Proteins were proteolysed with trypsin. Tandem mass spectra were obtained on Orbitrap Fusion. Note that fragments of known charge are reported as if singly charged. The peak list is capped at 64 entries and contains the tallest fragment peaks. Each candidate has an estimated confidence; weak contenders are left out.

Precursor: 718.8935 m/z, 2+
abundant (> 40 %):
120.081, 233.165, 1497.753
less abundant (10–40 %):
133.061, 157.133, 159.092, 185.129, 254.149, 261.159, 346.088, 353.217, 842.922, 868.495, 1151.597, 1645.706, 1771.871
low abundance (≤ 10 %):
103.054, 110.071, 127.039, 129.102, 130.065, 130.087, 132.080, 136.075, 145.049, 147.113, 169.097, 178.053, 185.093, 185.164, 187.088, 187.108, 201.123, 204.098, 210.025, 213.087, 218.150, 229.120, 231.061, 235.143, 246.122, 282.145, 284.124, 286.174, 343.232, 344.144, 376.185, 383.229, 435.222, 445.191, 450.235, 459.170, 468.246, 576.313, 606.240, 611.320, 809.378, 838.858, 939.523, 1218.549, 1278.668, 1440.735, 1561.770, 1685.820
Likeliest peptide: ALTPDAPLWEPVK
Match probability: 99%
Other possibilities: none in contention
Modified residues: none | Chemical formula: C68H105N15O19 | Theoretical neutral mass: 1435.7711 Da | Precursor mass error: +0.9 ppm | Bonds covered: 7 of 12 | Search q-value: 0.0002 | Measured neutral mass: 1435.772 Da
Fragment matches:
b2: 185.129
a2: 157.133
imm W: 159.092
y7: 868.495
y10: 1151.597
y1: 147.113
y3: 343.232
y1-H2O: 129.102
y8: 939.523
y1-NH3: 130.087
b4: 383.229
y10++: 576.313
b3: 286.174